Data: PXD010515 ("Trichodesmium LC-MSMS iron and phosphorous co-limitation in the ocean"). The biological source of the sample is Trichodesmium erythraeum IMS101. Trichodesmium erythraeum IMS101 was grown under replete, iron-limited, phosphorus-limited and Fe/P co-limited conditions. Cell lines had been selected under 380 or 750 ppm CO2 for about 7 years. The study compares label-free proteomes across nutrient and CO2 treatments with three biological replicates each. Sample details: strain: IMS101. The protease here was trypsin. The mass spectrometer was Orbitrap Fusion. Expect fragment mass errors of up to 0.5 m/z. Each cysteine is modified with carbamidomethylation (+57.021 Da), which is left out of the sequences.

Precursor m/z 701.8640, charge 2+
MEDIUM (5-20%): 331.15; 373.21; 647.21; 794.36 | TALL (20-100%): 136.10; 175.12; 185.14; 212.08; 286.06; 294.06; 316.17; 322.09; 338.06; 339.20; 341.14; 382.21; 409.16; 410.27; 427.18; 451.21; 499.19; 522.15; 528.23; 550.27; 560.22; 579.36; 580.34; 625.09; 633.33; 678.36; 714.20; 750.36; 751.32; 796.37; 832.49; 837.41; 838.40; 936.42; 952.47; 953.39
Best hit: [Gln->pyro-Glu]-QLIIDSGIEEFR - near certain, 99%
PTMs: cyclisation to pyroglutamate on the N-terminus; Calculated monoisotopic mass: 1401.7140 Da; Explained intensity: 31%; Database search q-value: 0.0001; From protein: Dynamin N-terminal domain-containing protein (Tery_4018, Q10XI8); Species: Trichodesmium erythraeum; Residues whose order the peaks leave open: Q1-I3, G7-E9
Identified fragments: [(175.12, "y1"), (322.09, "y2"), (451.21, "y3"), (750.36, "y6"), (837.41, "y7"), (952.47, "y8"), (338.06, "b3"), (838.40, "y7 M+1"), (953.39, "y8 M+1")]